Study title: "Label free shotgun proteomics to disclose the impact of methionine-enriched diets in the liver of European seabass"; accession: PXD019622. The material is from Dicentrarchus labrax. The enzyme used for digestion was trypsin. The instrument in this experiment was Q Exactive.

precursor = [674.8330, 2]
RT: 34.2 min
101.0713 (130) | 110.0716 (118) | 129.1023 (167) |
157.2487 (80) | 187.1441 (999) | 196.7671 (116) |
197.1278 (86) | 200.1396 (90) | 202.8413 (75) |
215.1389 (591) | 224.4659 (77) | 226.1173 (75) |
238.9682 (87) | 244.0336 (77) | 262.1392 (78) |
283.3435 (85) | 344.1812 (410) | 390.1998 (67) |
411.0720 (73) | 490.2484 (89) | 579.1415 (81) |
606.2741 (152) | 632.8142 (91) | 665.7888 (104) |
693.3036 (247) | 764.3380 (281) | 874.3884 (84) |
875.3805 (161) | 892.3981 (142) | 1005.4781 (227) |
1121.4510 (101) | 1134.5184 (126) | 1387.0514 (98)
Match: TLELQASSEQDK (near certain, 99%)
PTMs: none | Calculated mass: 1347.6518 Da | Mass error: -0.3 ppm | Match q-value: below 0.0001 | From protein: FYVE, RhoGEF and PH domain containing 4a (fgd4a, A0A8C4H9E9) | Protein positions: 628-639 | Observed mass: 1347.651 Da | Stretches of unproven order: T1-L2, S8-E9, D11-K12
Fragment ions: 262.1392: y2 | 390.1998: y3 | 606.2741: y5 | 693.3036: y6 | 764.3380: y7 | 892.3981: y8 | 1005.4781: y9 | 1134.5184: y10 | 215.1389: b2 | 344.1812: b3 | 129.1023: y1-H2O | 874.3884: y8-H2O | 875.3805: y8-NH3 | 197.1278: b2-H2O | 187.1441: a2 | 101.0713: immonium Q